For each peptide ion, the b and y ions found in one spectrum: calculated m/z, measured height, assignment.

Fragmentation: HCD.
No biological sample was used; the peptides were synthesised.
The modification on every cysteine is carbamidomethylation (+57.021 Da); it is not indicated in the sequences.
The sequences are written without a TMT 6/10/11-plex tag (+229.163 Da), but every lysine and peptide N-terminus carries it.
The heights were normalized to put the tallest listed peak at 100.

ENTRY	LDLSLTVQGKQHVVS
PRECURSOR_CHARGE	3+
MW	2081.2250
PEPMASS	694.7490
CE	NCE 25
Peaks
821.501|100 "b11^2+"

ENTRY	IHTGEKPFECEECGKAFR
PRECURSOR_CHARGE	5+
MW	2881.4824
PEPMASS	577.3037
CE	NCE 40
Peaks
1514.693|2 "y10"
1225.620|2 "y8"
1096.577|3 "y7"
967.534|8 "y6"
879.911|7 "y12^2+"
831.384|8 "y11^2+"
807.504|3 "y5"
767.425|16 "b5"
757.850|9 "y10^2+"
693.329|17 "y9^2+"
638.382|7 "b4"
613.313|16 "y8^2+"
611.371|2 "b7^2+"
581.361|5 "b3"
562.845|36 "b6^2+"
548.792|14 "y7^2+"
499.954|1 "b9^3+"
484.271|23 "y6^2+"
480.313|54 "b2"
407.917|3 "b7^3+"
404.256|13 "y5^2+"
393.224|7 "y3"
384.216|22 "b5^2+"
375.566|23 "b6^3+"
343.254|100 "b1"
322.187|7 "y2"
319.695|19 "b4^2+"
291.184|19 "b3^2+"
240.660|42 "b2^2+"
175.119|44 "y1"

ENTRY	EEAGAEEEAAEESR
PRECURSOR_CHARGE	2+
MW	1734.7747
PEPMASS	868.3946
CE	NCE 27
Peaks
1474.638|19 "b12"
1377.576|19 "y13"
1345.596|32 "b11"
1248.534|26 "y12"
1216.553|12 "b10"
1177.497|20 "y11"
1145.516|12 "b9"
1120.475|6 "y10"
1074.479|38 "b8"
1049.438|13 "y9"
945.436|27 "b7"
920.396|27 "y8"
816.394|44 "b6"
791.353|30 "y7"
687.351|20 "b5"
662.310|49 "y6"
616.314|10 "b4"
591.273|6 "y5"
559.292|30 "b3"
520.236|9 "y4"
488.255|61 "b2"
391.194|41 "y3"
359.213|50 "b1"
262.151|100 "y2"
175.119|26 "y1"